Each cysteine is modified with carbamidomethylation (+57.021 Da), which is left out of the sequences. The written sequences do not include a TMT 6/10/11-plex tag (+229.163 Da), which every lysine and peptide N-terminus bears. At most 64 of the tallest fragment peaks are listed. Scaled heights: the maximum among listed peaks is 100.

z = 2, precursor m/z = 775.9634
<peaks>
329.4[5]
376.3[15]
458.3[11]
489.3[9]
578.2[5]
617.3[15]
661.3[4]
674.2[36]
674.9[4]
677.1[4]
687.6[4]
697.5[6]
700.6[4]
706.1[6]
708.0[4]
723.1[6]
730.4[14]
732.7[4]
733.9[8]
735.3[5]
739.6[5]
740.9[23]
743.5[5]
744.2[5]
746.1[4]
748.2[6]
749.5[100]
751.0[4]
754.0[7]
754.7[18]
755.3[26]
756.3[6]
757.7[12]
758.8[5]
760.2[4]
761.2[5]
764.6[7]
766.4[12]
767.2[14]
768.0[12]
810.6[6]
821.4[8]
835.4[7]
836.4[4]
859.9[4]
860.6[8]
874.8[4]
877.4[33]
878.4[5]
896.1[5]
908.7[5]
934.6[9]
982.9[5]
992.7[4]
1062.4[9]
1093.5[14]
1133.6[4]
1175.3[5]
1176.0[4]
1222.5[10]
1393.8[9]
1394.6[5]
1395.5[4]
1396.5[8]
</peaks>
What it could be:
1) VETDFIQLK | 0.99
Formula: C66[13C]8H121N13[15N]2O20
Theoretical neutral mass: 1549.9121 Da
Mass error: +0.1 ppm
Cleavages seen: 8 of 8
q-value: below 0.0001
Source protein: Threonine aspartase 1 (Tasp1, Q8R1G1)
Position in protein: 209-217
Order not fixed by the main ion series: none
Explained peaks:
ion	m/z
y1	376.3
y2	489.3
y3	617.3
y4	730.4
y5	877.4
y6	992.7
y7	1093.5
y8	1222.5
b2	458.3
b4	674.2
b5	821.4
b6	934.6
b7	1062.4
y5-NH3	860.6
prec-H2O^2	767.2
y5 iso1	878.4

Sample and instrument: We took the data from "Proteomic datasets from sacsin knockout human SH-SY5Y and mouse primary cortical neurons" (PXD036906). Sample from Mus musculus. The protease here was trypsin. Fragmentation = CID. Low-resolution MS/MS; allow 0.5 m/z on fragment masses.